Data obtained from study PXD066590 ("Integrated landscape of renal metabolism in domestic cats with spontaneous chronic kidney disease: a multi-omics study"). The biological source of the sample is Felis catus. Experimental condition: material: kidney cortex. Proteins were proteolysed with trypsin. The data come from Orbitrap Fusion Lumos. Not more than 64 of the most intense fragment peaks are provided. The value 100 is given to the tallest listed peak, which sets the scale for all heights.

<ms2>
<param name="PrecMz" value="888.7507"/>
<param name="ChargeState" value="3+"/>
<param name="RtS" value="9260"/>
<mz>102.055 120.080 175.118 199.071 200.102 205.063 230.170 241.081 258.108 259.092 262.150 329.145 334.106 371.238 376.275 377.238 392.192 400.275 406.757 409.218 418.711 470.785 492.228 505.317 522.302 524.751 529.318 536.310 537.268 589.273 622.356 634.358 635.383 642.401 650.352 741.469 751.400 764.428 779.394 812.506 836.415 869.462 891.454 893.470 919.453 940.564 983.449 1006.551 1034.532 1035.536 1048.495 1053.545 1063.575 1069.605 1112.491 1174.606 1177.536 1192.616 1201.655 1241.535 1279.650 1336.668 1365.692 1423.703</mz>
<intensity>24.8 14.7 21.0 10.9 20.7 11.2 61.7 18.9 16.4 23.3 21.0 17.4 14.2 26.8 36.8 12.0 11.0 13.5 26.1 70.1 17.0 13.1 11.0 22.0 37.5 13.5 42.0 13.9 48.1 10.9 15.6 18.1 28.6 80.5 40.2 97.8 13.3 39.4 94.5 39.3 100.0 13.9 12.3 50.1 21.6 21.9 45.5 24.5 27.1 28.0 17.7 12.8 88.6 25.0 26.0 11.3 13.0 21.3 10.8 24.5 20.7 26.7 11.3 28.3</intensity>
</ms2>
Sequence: (tmt)-FC(cam)LEGM(ox)EESGSEGLEELIFSR
Confidence in the match: 99%
Monoisotopic mass: 2663.2298 Da
Intensity explained: 62%
Cleavages seen: 20 of 20
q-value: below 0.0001
Protein match: Cytosolic non-specific dipeptidase (CNDP2, A0ABI7X4T6)
Protein positions: 160-180
Species: Felis catus
Precursor neutral mass: 2663.230 Da
Explained peaks:
102.055	immonium E
120.080	immonium F
175.118	y1
205.063	internal GM(ox)
230.170	cleaved tag
241.081	internal EE-18
259.092	internal EE
262.150	y2
334.106	internal EGM(ox)
377.238	b1
392.192	y3-17
409.218	y3
522.302	y4
537.268	b2
622.356	a3
635.383	y5
650.352	b3
751.400	a4
764.428	y6
779.394	b4
836.415	b5
893.470	y7
919.453	b6-64
983.449	b6
1006.551	y8
1048.495	b7-64
1063.575	y9
1112.491	b7
1174.606	y10-18
1177.536	b8-64
1192.616	y10
1241.535	b8
1279.650	y11
1336.668	y12
1423.703	y13